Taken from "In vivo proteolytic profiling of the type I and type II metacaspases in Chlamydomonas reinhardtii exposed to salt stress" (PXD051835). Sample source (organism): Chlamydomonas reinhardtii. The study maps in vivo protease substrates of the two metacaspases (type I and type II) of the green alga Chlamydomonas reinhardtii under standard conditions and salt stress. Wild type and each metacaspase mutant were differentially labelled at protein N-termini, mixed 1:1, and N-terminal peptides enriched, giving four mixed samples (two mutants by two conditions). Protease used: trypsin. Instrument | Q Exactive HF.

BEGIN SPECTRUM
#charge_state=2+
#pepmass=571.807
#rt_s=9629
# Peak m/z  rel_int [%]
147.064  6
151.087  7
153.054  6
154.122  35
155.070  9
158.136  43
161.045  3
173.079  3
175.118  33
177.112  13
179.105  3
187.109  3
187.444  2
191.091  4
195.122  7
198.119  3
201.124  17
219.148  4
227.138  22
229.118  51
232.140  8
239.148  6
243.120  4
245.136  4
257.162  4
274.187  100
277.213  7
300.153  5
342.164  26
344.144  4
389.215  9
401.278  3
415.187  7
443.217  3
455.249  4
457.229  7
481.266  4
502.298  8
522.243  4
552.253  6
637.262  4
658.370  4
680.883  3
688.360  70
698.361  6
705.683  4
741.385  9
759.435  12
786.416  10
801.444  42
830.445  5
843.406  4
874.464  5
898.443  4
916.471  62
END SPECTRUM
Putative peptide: [+42.0106]-ALDLDALDVR
Estimated probability: 99%
Molecular formula: C49H83N13O18 | Species: Chlamydomonas reinhardtii
Peak annotations: 175.118 (y1), 201.124 (int. LD-CO), 227.138 (b2), 229.118 (int. LD), 257.162 (y2-NH3), 274.187 (y2), 300.153 (int. LDA), 342.164 (b3), 344.144 (int. DLD), 389.215 (y3), 455.249 (b4), 457.229 (int. LDLD), 502.298 (y4), 688.360 (y6), 801.444 (y7), 916.471 (y8)